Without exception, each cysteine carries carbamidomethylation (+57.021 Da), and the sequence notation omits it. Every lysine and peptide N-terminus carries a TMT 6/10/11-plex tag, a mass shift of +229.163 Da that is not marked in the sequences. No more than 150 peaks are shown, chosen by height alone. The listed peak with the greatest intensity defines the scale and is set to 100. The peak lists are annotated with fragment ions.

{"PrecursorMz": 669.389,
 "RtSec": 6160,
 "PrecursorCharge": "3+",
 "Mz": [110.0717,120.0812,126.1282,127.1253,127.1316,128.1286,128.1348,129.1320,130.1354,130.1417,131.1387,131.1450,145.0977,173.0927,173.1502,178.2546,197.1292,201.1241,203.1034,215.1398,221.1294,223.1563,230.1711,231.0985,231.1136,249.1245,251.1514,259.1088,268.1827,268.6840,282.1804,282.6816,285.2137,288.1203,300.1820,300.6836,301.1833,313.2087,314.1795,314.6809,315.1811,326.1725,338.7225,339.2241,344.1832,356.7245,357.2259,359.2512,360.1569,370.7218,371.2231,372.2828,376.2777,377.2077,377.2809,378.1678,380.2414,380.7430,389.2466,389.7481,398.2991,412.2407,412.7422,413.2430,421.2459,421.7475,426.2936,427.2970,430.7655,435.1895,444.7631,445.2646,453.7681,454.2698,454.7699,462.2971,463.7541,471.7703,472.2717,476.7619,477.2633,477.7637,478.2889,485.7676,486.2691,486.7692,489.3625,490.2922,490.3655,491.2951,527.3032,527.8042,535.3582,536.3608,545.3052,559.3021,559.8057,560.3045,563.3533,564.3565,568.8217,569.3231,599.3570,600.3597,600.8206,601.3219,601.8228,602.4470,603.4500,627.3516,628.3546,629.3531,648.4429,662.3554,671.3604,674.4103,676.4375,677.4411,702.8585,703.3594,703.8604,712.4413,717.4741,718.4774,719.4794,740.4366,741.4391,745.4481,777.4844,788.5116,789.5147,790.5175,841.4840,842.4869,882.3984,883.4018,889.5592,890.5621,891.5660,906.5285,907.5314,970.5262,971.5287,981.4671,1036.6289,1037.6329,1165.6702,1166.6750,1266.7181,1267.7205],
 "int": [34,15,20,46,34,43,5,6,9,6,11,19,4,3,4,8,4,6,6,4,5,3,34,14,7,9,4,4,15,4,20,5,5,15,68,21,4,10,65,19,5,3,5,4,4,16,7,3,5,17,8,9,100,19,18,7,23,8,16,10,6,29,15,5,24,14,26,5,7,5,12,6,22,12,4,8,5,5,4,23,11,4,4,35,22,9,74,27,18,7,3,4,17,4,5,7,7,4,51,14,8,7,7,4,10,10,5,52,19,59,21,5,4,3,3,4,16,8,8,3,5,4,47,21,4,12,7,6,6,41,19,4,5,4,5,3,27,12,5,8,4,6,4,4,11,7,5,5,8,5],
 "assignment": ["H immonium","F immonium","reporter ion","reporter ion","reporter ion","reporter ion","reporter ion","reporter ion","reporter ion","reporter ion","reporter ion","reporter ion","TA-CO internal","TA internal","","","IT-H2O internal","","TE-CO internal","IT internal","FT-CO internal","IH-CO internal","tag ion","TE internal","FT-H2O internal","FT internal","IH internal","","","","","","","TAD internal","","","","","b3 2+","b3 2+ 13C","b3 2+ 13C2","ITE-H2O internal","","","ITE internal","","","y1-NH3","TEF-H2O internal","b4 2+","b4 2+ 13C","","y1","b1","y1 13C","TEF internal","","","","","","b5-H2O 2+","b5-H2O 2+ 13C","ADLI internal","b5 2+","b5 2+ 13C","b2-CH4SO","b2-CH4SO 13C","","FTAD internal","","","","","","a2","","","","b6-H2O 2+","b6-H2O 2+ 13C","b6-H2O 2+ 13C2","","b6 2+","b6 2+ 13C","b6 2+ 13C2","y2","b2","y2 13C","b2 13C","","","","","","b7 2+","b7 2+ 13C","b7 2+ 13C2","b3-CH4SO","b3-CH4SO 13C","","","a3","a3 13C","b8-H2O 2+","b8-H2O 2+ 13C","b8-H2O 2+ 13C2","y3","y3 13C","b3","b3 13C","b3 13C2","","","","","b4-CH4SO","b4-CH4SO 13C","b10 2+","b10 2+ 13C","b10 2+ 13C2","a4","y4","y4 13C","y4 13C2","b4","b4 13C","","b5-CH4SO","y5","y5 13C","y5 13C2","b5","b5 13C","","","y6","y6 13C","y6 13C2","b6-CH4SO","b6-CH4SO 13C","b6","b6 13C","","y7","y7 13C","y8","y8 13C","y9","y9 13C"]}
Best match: M(ox)IHITEFTADLIK
Est. probability: 0.99
Mods: oxidation on M1 | Elemental formula: C86[13C]8H154N18[15N]2O25S | Bonds covered: 12 of 12 | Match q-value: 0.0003 | Taxon: Desulfitobacterium hafniense | Order not shown by the fragments: none

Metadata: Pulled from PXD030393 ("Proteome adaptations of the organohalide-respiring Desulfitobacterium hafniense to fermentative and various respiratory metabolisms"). This one is from Desulfitobacterium hafniense DCB-2. Experimental condition: strain: DCB-2; material: cells; extract: OFF-Gel peptide fraction; fraction: 05. The enzyme used for digestion was trypsin. MS instrument: Orbitrap Fusion Lumos | fragmentation: HCD.